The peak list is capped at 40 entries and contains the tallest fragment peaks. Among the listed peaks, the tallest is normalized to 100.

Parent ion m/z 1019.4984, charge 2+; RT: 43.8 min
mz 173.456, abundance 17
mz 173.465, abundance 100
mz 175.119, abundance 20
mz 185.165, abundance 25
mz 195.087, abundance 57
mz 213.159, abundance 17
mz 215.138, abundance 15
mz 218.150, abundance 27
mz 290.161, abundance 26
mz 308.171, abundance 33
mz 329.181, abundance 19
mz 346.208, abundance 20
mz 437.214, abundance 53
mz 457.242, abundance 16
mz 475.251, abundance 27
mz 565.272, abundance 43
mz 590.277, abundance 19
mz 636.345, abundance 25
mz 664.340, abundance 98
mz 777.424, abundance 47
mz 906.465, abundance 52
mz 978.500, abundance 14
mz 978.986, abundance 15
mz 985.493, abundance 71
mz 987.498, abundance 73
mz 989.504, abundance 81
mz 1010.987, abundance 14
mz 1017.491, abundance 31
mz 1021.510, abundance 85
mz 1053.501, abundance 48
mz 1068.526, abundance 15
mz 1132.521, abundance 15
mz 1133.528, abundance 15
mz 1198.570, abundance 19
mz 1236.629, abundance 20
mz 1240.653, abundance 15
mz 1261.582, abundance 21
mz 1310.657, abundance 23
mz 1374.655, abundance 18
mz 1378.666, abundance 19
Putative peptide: HGLEQVIEM[Oxidation]PLNADEQAK
Match probability: 0.99
Elemental formula: C86H140N24O31S; Monoisotopic mass: 2036.9837 Da; Error: -0.7 ppm; Backbone bonds with an ion: 12 of 17; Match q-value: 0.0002; Neutral mass: 2036.982 Da; Residues whose order the peaks leave open: H1-G2, P10-A13, A17-K18
Marked peaks:
mz 173.456, abundance 17, annotation n/a
mz 173.465, abundance 100, annotation n/a
mz 175.119, abundance 20, annotation n/a
mz 185.165, abundance 25, annotation internal VI-CO
mz 195.087, abundance 57, annotation b2
mz 213.159, abundance 17, annotation internal VI
mz 215.138, abundance 15, annotation n/a
mz 218.150, abundance 27, annotation y2
mz 290.161, abundance 26, annotation b3-H2O
mz 308.171, abundance 33, annotation b3
mz 329.181, abundance 19, annotation y3-NH3
mz 346.208, abundance 20, annotation y3
mz 437.214, abundance 53, annotation b4
mz 457.242, abundance 16, annotation y4-H2O
mz 475.251, abundance 27, annotation y4
mz 565.272, abundance 43, annotation b5
mz 590.277, abundance 19, annotation y5
mz 636.345, abundance 25, annotation a6
mz 664.340, abundance 98, annotation b6
mz 777.424, abundance 47, annotation b7
mz 906.465, abundance 52, annotation b8
mz 978.500, abundance 14, annotation n/a
mz 978.986, abundance 15, annotation n/a
mz 985.493, abundance 71, annotation y9
mz 987.498, abundance 73, annotation precursor-CH4SO(2+)
mz 989.504, abundance 81, annotation b9-CH4SO
mz 1010.987, abundance 14, annotation precursor-NH3(2+)
mz 1017.491, abundance 31, annotation n/a
mz 1021.510, abundance 85, annotation n/a
mz 1053.501, abundance 48, annotation b9
mz 1068.526, abundance 15, annotation y10-CH4SO
mz 1132.521, abundance 15, annotation y10
mz 1133.528, abundance 15, annotation b10-NH3
mz 1198.570, abundance 19, annotation n/a
mz 1236.629, abundance 20, annotation n/a
mz 1240.653, abundance 15, annotation n/a
mz 1261.582, abundance 21, annotation y11
mz 1310.657, abundance 23, annotation y12-CH4SO
mz 1374.655, abundance 18, annotation y12
mz 1378.666, abundance 19, annotation n/a

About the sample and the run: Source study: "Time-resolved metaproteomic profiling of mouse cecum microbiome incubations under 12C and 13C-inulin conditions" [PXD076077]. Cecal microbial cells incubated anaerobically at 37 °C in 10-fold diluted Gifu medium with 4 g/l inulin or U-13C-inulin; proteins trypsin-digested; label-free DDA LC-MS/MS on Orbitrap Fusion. Digest: trypsin. Instrument and fragmentation method: Orbitrap Fusion, HCD.